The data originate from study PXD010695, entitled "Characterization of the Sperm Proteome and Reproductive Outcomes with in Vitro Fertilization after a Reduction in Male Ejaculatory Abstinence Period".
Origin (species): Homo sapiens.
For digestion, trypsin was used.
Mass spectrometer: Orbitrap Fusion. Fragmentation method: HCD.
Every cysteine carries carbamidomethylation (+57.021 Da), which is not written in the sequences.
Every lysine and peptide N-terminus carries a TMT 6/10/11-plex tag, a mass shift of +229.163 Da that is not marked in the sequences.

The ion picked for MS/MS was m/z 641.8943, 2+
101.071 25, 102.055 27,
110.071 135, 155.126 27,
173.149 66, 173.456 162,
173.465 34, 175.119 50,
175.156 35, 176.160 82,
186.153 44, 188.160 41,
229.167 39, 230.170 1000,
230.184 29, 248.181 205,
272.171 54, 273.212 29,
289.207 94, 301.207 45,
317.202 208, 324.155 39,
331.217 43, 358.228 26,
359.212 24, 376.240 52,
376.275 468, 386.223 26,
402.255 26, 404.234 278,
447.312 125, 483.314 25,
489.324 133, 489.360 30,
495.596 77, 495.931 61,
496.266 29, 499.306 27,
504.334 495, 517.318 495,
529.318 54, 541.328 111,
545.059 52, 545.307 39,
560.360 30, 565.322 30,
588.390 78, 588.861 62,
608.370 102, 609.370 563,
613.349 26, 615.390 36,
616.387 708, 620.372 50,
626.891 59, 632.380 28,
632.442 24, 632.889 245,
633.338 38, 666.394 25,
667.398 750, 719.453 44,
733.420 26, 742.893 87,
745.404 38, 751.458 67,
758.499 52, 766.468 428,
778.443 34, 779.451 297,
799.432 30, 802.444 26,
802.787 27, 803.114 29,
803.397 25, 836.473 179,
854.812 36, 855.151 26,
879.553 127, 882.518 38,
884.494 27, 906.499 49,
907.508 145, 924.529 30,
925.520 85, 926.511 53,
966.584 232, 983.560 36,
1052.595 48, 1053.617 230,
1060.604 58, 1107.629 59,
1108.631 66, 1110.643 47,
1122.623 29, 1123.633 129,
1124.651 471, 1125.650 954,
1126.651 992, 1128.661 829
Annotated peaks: whole tag = 230.170, a1 = 289.207, b1 = 317.202, a2 = 376.240, y1 = 376.275, b2-H2O = 386.223, b2 = 404.234, y2 = 447.312, a3 = 489.324, b3-H2O = 499.306, y3 = 504.334, b3 = 517.318, a4 = 588.390, b4 = 616.387, precursor-H2O^2+ = 632.889, y4 = 667.398, a5 = 751.458, y5 = 766.468, b5 = 779.451, b6 = 836.473, y6 = 879.553, b7 = 907.508, y7 = 966.584
Candidates:
#1 SSLVYGAK	very high, 99%
Chemical formula: C53[13C]8H101N11[15N]2O16
Calculated mass: 1281.7698 Da
Share of listed intensity explained: 47%
Backbone bonds with an ion: 7 of 7
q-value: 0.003
Protein match: Zona pellucida-binding protein 1 (ZPBP, Q9BS86)
Termini: one end was not made by the enzyme
Residues whose order the peaks leave open: none